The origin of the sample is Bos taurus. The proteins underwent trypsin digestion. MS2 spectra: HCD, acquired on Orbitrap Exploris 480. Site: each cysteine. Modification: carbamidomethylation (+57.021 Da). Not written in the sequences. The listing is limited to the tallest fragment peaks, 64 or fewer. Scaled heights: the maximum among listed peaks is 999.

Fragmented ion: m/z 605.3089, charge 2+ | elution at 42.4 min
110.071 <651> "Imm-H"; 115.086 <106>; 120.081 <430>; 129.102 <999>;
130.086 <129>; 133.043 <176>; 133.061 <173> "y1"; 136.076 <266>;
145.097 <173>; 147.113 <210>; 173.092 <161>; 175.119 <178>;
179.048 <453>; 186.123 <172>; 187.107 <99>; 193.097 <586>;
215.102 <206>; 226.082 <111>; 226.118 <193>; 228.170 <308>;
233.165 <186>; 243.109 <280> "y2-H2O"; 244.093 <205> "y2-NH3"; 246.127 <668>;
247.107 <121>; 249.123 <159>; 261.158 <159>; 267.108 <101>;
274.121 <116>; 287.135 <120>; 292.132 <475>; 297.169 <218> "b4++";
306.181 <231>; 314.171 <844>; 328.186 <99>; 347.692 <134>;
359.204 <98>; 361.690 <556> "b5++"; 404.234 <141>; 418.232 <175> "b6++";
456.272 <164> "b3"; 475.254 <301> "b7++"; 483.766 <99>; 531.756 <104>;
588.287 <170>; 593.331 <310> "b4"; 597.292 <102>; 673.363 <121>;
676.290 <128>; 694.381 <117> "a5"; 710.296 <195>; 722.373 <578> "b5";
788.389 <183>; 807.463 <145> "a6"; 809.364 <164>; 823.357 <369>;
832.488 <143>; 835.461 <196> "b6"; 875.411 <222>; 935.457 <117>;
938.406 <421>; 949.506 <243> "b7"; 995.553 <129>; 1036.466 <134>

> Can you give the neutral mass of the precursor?
Take the m/z, subtract 1.00728, multiply what remains by 2, and you get 1208.603 Da.

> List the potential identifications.
RWLHEINQN
Posterior probability: 0.99

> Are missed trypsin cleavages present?
The chain stayed uncut after R1, which makes 1.

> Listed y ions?
y1.

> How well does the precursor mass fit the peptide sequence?
The calculated m/z is 605.3098, so the error is -1.5 ppm.

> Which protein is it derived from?
Ras-related protein Rab-35 (RAB35, A0AAA9TWE6), residues 308 to 316.